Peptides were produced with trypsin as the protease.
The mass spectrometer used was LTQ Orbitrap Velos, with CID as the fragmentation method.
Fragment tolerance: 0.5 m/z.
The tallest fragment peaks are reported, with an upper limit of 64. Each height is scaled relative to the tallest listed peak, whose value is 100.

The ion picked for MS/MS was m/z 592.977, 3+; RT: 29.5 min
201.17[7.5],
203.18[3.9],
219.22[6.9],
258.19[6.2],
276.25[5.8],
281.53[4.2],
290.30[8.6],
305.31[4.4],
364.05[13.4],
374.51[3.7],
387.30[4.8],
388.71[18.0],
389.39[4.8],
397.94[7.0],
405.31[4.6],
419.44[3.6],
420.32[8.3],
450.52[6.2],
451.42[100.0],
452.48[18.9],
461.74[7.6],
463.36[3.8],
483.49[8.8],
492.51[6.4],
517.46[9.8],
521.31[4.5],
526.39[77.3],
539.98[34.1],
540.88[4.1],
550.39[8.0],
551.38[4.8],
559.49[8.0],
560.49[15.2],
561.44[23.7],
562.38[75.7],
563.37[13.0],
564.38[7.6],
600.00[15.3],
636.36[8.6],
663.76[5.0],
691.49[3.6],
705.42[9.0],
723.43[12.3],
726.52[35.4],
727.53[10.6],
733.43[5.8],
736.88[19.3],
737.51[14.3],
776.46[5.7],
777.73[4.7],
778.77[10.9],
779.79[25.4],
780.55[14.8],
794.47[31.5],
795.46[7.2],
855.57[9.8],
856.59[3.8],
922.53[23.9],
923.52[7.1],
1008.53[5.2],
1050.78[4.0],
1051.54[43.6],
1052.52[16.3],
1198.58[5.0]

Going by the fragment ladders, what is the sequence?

The precursor ion (m/z 592.977, charge 3+) has a neutral mass of 1775.909 Da.

The y ladder begins at 19.018 (water plus a proton) and is read from the C-terminus:
y1 451.42: +432.40 = K(+304.21)
y3 726.52: +275.10 = a gap that may be C(+57.02) + D, or F + Q, or M(+15.99) + Q (this step gives no order)
y4 855.57: +129.05 = E
Step from the last y ion to MH+: 921.35 = an unassigned stretch

b series | from N-terminus | start H+ (1.007):
b1 420.32: +419.31 = D with the terminal +304.21
b2 521.31: +100.99 = T
b3 636.36: +115.05 = D
b4 723.43: +87.07 = S
b5 794.47: +71.04 = A
b6 922.53: +128.06 = Q
b7 1051.54: +129.01 = E
b8 1198.58: +147.04 = F
Last b ion to whole peptide (MH+, less water): 560.33 = a gap that may be K(+304.21) + Q (this step gives no order)

Across the two ladders, b 1198.58 to the complement of y 451.42: 127.92 = Q

Sequence matched: [+304.2054]-DTDSAQEFQK[+304.2054] (theoretical mass 1775.915 Da).

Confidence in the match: 0.99
Fragment ions: 451.42 = y1 | 290.30 = y2^2 | 726.52 = y3 | 364.05 = y3^2 | 855.57 = y4 | 492.51 = y5^2 | 420.32 = b1 | 521.31 = b2 | 636.36 = b3 | 723.43 = b4 | 794.47 = b5 | 397.94 = b5^2 | 922.53 = b6 | 461.74 = b6^2 | 1051.54 = b7 | 526.39 = b7^2 | 1198.58 = b8 | 600.00 = b8^2 | 561.44 = y2-H2O | 483.49 = y5-H2O^2 | 705.42 = b4-H2O | 776.46 = b5-H2O | 388.71 = b5-H2O^2 | 517.46 = b7-H2O^2 | 562.38 = y2-NH3 or y7-H2O^2 | 452.48 = y1+i | 727.53 = y3+i | 795.46 = b5+i | 856.59 = y4+i | 923.52 = b6+i | 1052.52 = b7+i